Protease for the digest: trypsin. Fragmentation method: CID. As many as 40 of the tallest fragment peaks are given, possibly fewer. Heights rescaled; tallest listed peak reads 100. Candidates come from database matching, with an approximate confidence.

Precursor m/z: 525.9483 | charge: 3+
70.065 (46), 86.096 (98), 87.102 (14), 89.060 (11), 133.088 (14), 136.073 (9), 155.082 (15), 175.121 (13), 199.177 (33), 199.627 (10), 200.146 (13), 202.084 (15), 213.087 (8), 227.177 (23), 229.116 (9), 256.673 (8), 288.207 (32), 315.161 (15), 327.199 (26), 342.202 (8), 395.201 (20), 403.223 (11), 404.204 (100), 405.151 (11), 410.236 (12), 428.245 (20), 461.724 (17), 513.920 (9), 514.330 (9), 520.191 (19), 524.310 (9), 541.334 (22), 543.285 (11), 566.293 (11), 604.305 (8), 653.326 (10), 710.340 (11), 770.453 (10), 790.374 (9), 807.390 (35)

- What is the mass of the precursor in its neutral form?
  1574.823 Da = 3 × (m/z − 1.00728).

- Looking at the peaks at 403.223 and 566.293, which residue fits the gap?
  Subtraction gives 163.070, which matches the residue mass of tyrosine (Y) (163.063).

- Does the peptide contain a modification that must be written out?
  No.

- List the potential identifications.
  #1 LLSNLLDPGSYDLR 99%

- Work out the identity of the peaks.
  70.065 -> imm(P) | 86.096 -> imm(L/I) | 136.073 -> imm(Y) | 155.082 -> internal PG | 175.121 -> y1+ | 199.177 -> a2+ | 202.084 -> internal SN | 213.087 -> internal DP | 227.177 -> b2+ | 288.207 -> y2+ | 342.202 -> internal LLD | 395.201 -> y7-H2O++ | 403.223 -> y3+ | 404.204 -> y7++ | 410.236 -> b4-H2O+ | 428.245 -> b4+ | 461.724 -> y8++ | 524.310 -> b5-NH3+ | 541.334 -> b5+ | 566.293 -> y4+ | 653.326 -> y5+ | 710.340 -> y6+ | 790.374 -> y7-NH3+ | 807.390 -> y7+

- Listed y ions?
  y1, y2, y3, y4, y5, y6, y7 and y8.

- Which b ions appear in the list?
  b2, b4 and b5.

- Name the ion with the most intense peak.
  Peak m/z 404.204 -> y7++: the last 7 residues (PGSYDLR), charge 2+.